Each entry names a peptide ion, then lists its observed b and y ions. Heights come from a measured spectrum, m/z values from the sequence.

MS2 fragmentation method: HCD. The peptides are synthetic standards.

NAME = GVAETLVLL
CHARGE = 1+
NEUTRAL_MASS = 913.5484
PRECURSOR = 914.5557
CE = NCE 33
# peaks
157.097 7 <b2>
228.134 26 <b3>
245.186 16 <y2>
357.177 28 <b4>
458.225 32 <b5>
571.309 100 <b6>
670.377 41 <b7>
783.461 10 <b8>
$$$$

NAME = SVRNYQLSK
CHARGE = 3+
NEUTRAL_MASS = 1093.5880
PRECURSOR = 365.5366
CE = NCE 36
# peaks
147.113 62 <y1>
172.108 2 <b3++>
187.108 12 <b2>
234.145 100 <y2>
310.661 3 <b5++>
343.209 49 <b3>
347.229 28 <y3>
454.751 3 <y7++>
457.252 69 <b4>
475.287 2 <y4>
620.315 16 <b5>
638.351 8 <y5>
748.374 5 <b6>
$$$$

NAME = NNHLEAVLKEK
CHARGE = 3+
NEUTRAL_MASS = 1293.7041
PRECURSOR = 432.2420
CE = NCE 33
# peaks
147.113 80 <y1>
229.093 6 <b2>
259.171 17 <y4++>
276.155 72 <y2>
308.705 9 <y5++>
344.224 11 <y6++>
366.152 31 <b3>
404.250 72 <y3>
479.236 22 <b4>
517.334 100 <y4>
533.816 17 <y9++>
590.838 6 <y10++>
608.279 50 <b5>
616.403 19 <y5>
679.316 57 <b6>
687.440 19 <y6>
778.384 9 <b7>
816.483 9 <y7>
929.567 4 <y8>
$$$$

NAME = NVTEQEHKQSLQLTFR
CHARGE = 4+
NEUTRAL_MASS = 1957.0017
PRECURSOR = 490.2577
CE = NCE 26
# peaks
175.119 2 <y1>
212.121 2 <y3++>
214.119 9 <b2>
268.663 1 <y4++>
322.187 6 <y2>
423.235 22 <y3>
505.607 4 <y12+++>
536.319 23 <y4>
548.622 6 <y13+++>
560.827 4 <y9++>
582.304 100 <y14+++>
615.327 10 <y15+++>
629.357 5 <y10++>
664.378 15 <y5>
693.878 4 <y11++>
757.907 7 <y12++>
777.462 2 <y6>
822.429 3 <y13++>
864.494 3 <y7>
992.552 2 <y8>
$$$$

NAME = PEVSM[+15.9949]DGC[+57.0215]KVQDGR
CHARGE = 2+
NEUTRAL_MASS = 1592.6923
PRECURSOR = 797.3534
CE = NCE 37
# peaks
227.103 100 <b2>
232.140 73 <y2>
326.171 27 <b3>
347.167 11 <y3>
413.203 8 <b4>
475.226 25 <y4>
574.294 19 <y5>
634.772 8 <y11++>
702.389 7 <y6>
862.420 8 <y7>
919.441 50 <y8>
1034.468 24 <y9>
1268.536 8 <y11>
1367.604 4 <y12>
$$$$